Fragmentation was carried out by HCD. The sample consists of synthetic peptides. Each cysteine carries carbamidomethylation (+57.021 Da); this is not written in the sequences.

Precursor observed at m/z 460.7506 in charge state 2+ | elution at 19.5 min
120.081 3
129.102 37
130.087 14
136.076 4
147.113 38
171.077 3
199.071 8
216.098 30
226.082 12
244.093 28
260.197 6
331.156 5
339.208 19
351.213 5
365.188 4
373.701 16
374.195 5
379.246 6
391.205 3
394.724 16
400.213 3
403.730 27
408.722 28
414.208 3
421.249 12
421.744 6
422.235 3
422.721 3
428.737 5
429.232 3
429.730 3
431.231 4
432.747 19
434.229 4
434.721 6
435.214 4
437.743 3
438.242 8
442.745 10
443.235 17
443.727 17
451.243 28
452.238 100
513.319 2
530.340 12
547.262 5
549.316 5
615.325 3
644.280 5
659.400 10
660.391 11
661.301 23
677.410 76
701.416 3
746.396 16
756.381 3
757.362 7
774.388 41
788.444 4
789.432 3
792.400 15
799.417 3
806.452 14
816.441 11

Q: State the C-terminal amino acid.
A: It is lysine (K).

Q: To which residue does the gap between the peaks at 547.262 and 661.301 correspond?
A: gap=114.039; residue=asparagine (N); residue mass=114.043

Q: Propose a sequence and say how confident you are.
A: NEFRNLK (0.99)

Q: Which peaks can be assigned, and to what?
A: 147.113 y1, 260.197 y2, 530.340 y4, 677.410 y5, 339.208 y5++, 806.452 y6, 403.730 y6++, 244.093 b2, 547.262 b4, 661.301 b5, 331.156 b5++, 774.388 b6, 129.102 y1-H2O, 130.087 y1-NH3, 513.319 y4-NH3, 788.444 y6-H2O, 789.432 y6-NH3, 394.724 y6-H2O++, 226.082 b2-H2O, 644.280 b5-NH3, 756.381 b6-H2O, 757.362 b6-NH3, 216.098 a2, 746.396 a6, 452.238 precursor-NH3++, 120.081 imm F

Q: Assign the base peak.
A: Ion: precursor-NH3++. m/z: 452.238. Corresponds to the whole peptide after loss of ammonia.

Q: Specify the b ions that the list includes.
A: b2, b4, b5 and b6.